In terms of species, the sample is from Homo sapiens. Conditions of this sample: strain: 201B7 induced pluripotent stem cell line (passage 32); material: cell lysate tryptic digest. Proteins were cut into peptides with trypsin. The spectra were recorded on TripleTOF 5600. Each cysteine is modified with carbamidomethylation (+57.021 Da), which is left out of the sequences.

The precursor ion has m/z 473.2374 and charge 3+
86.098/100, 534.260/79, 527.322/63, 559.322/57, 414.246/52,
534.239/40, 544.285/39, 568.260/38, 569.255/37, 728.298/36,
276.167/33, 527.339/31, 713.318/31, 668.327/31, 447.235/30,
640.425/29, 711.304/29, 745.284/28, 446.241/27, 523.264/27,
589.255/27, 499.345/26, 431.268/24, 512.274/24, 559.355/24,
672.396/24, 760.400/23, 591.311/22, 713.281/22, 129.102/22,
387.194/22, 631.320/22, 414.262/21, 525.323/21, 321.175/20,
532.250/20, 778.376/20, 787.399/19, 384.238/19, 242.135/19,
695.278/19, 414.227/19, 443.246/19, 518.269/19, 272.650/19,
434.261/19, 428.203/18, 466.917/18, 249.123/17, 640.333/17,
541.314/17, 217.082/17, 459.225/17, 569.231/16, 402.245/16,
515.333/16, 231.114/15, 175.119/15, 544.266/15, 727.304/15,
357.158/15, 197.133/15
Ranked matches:
- SPTAPSVFSPTGNR - strong
Mods: none
Calculated monoisotopic mass: 1416.6997 Da
Precursor mass error: -6.6 ppm
Protein match: Negative elongation factor A (NELFA, Q9H3P2)
Order not fixed by the main ion series: S1-V7, T11-N13
Identified fragments:
175.119,y1
447.235,y4
544.285,y5
272.650,y5++
631.320,y6
778.376,y7
640.333,b7
787.399,b8